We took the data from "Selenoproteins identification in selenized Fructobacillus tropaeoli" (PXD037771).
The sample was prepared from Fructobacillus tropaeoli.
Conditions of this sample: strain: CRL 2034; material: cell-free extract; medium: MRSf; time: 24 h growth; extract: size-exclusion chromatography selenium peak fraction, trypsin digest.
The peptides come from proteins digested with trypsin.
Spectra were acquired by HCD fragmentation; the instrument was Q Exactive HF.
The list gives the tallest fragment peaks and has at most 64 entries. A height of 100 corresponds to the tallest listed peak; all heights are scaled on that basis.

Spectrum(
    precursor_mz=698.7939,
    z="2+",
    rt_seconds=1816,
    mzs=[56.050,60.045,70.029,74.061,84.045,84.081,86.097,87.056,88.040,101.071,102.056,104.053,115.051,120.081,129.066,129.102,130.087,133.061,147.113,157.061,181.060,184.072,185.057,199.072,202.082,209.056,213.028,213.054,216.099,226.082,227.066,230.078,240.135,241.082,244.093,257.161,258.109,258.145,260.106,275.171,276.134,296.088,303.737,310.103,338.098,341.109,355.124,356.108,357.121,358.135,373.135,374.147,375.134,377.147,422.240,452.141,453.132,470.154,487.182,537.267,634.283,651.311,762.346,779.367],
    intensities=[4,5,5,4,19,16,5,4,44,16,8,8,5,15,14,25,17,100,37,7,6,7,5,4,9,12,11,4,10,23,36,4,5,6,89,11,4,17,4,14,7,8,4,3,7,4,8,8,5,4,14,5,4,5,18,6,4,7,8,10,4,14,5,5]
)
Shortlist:
- DQENMQNDFQK (99%)
Formula: C56H85N17O23S | Bonds covered: 9 of 10 | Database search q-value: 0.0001
Fragment ions: 84.045 E-H2O immonium | 84.081 K-NH3 immonium | 87.056 N immonium | 88.040 a1 | 101.071 Q immonium | 102.056 E immonium | 104.053 M immonium | 120.081 F immonium | 129.102 y1-H2O | 130.087 y1-NH3 | 147.113 y1 | 202.082 ND-CO internal | 216.099 a2 | 226.082 b2-H2O | 227.066 b2-NH3 | 230.078 ND internal | 244.093 b2 | 257.161 y2-H2O | 258.109 QE internal | 258.145 y2-NH3 | 260.106 MQ internal | 275.171 y2 | 276.134 FQ internal | 355.124 b3-H2O | 356.108 b3-NH3 | 357.121 ENM-H2O internal | 358.135 QND internal | 373.135 b3 | 374.147 NMQ internal | 375.134 ENM internal | 377.147 NDF internal | 422.240 y3 | 470.154 b4-NH3 | 487.182 b4 | 537.267 y4 | 634.283 y5-NH3 | 651.311 y5 | 762.346 y6-NH3 | 779.367 y6